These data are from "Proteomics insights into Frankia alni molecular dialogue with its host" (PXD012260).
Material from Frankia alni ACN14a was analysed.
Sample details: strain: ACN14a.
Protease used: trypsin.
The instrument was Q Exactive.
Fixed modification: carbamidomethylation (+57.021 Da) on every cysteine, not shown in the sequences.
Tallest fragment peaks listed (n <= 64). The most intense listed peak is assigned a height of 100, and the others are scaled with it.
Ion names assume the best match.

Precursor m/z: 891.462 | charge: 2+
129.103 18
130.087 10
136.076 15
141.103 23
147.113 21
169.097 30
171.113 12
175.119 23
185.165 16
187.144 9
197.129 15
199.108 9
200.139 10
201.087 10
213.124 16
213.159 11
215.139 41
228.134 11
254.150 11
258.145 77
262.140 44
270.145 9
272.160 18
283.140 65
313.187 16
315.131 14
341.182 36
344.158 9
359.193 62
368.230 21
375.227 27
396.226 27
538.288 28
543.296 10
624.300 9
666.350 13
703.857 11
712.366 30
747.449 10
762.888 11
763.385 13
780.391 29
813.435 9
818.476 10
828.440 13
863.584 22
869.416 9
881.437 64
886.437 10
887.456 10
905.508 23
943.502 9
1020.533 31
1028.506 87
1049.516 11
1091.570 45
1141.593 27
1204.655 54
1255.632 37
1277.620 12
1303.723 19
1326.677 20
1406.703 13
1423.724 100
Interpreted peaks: 147.113 is y(1) | 262.140 is y(2) | 375.227 is y(3) | 538.288 is y(4) | 666.350 is y(5) | 780.391 is y(6) | 881.437 is y(7) | 1028.506 is y(8) | 1141.593 is y(9) | 1255.632 is y(10) | 1326.677 is y(11) | 1423.724 is y(12) | 712.366 is y(12) 2+ | 762.888 is y(13) 2+ | 258.145 is b(3) | 359.193 is b(4) | 129.103 is y(1)-H2O | 130.087 is y(1)-NH3 | 1406.703 is y(12)-NH3 | 703.857 is y(12)-NH3 2+ | 341.182 is b(4)-H2O | 624.300 is b(7)-NH3 | 141.103 is internal PA-CO | 169.097 is internal PA | 171.113 is internal GL | 187.144 is internal LT-CO | 197.129 is internal LT-H2O | 199.108 is internal TP | 200.139 is internal NL-CO | 215.139 is internal LT | 228.134 is internal NL | 254.150 is internal GLT-H2O | 270.145 is internal TPA | 272.160 is internal GLT | 283.140 is internal PAN | 344.158 is internal TNQ | 396.226 is internal PANL | 543.296 is internal PANLF | 136.076 is imm(Y) | 763.385 is y(13) 2+ isotope
Assignment: SGLTPANLFTNQYIDK (confidence 90%)
Modifications: none; Share of listed intensity explained: 72%; From protein: Uncharacterized protein (FRAAL4357, Q0RHM7); Position in protein: 380-395; Organism: Frankia alni